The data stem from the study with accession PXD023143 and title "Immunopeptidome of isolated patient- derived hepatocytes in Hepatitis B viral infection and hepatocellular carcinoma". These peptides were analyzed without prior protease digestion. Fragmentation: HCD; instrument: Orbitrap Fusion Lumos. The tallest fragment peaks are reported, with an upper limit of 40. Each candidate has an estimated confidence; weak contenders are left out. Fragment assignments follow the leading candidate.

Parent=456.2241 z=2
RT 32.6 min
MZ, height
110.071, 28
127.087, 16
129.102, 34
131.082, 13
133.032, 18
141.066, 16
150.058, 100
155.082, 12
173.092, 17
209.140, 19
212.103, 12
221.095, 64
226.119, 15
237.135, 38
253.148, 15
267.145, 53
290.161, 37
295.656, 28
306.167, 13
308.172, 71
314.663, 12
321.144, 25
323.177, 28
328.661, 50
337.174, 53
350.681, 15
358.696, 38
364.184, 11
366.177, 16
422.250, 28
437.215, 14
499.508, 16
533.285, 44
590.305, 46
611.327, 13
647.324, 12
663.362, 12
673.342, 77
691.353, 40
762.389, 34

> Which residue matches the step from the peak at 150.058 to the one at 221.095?
The gap amounts to 71.037; the matching residue is alanine (A) at residue mass 71.037.

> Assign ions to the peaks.
Imm-H (110.071) | y1 (150.058) | internal TA-H2O (155.082) | internal TA (173.092) | a2 (209.140) | y2 (221.095) | internal PQ (226.119) | b2 (237.135) | b5²⁺ (267.145) | b3-H2O (290.161) | b6²⁺ (295.656) | b3 (308.172) | b7-H2O²⁺ (337.174) | b5 (533.285) | b6 (590.305) | b7-H2O (673.342) | b7 (691.353) | b8 (762.389)

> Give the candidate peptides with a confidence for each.
HVAPQGTAM
Confidence: secure, 99%

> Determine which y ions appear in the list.
y1 and y2.

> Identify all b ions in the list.
b2, b3, b5, b6, b7 and b8.

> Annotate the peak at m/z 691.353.
m/z 691.353 corresponds to b7, i.e. the first 7 residues (HVAPQGT), charge 1+.

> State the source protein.
Complement component C8 gamma chain (C8G, P07360), residues 76 to 84.